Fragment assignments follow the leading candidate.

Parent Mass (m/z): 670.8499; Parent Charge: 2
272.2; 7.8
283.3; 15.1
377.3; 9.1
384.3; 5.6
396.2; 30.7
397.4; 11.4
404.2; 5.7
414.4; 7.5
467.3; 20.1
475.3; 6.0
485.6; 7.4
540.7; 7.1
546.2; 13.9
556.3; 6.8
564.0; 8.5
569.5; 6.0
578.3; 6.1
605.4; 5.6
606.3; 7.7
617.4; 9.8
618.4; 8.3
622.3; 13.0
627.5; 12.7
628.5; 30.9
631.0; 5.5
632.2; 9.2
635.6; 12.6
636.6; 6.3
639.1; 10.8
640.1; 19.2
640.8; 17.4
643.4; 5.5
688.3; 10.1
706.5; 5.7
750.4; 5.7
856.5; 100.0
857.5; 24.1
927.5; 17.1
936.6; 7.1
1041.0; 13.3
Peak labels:
ion	m/z
y4	404.2
y5 +A	475.3
y6 +A	546.2
y7 +A	617.4
y8 +A	688.3
y10 +PA	856.5
y11 +A	927.5
y13²⁺ +K(carb)L	606.3
b3 +EK(carb)L	414.4
b4 +A	485.6
b2-H2O	283.3
b3-H2O	396.2
b4-H2O	467.3
b7-H2O	706.5
y10 iso1	857.5
Potential peptides:
- EK(carb)LAPAAAAAGDGR (0.90)
Mods: carbamylation on K2; Mass error: +0.6 ppm; Explained intensity: 53%

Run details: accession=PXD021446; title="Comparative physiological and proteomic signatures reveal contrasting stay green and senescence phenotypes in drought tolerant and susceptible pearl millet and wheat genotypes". The study's record names Triticum aestivum and [Pennisetum] glaucum subsp. monodii. Sample details: extract: total protein, SDS-PAGE pre-fractionated, in-gel tryptic digest. Protein digestion was performed with trypsin. The peptide ions were fragmented by CID; the mass spectrometer was LTQ Orbitrap Elite. Fragment tolerance: 0.5 m/z.